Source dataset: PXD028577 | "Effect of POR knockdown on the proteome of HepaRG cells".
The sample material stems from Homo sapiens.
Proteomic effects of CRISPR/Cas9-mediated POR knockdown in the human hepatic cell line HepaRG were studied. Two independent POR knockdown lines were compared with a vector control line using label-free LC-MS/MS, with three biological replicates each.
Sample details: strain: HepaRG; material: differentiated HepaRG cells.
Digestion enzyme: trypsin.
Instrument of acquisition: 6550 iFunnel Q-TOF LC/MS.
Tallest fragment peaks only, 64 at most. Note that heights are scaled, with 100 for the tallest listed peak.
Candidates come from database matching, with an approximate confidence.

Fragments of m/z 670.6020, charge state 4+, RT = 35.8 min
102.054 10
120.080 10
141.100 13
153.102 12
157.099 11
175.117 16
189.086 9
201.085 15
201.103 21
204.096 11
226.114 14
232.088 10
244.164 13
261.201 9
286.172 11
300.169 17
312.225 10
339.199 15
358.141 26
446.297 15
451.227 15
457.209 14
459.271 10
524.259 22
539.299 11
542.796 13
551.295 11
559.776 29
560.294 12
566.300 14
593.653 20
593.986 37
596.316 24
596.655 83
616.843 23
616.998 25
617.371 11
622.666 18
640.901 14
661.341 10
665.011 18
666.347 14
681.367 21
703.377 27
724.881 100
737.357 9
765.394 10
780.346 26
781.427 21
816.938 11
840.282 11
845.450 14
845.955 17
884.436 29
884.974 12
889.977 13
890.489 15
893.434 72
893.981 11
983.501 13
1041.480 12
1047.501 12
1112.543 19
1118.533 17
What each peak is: y1 +R = 175.12; y7^2+ = 459.27; y9^2+ +SD = 560.29; y10^2+ +L = 616.84; y11^2+ +E = 681.37; y12^2+ +S = 724.88; y13^2+ +L = 781.43; y14^2+ +A = 816.94; y15^2+ +G = 845.45; y16^2+ +P = 893.98; y16^3+ = 596.32; b7 = 780.35; b8 +L = 893.43; b10 +PG = 1047.50; b10^2+ = 524.26; b11 +A = 1118.53; b11^2+ = 559.78; y9-H2O^2+ = 551.30; y16-H2O^2+ = 884.97; b2-H2O = 153.10; parent-NH3^4+ = 666.35; int. LPGA = 339.20; immonium E = 102.05; y15^2+ isotope = 845.96
Top hit: AVEHLDDLPGALSELSDLHAHK(carb)LR
Estimated probability: 35%
Alternatives: none in contention